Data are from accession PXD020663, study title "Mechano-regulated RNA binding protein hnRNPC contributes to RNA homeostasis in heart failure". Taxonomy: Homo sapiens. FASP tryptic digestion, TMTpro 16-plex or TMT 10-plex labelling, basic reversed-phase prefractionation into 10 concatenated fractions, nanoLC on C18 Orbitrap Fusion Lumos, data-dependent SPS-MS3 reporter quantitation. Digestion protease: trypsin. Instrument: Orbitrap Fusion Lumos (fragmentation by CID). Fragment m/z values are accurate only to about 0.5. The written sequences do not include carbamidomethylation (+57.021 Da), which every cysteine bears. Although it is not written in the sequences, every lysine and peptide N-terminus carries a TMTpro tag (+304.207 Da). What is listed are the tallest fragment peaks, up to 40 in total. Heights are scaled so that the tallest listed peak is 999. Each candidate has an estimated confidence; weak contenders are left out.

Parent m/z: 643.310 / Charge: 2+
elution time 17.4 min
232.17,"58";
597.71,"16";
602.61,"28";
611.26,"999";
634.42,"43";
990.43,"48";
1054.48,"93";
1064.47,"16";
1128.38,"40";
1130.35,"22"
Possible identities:
  NM[Oxidation]SSAGADGR | 0.60
Neutral mass: 1284.605 Da
Peak identities:
- y2, 232.17
- b8, 1054.48
- parent-18^2, 634.42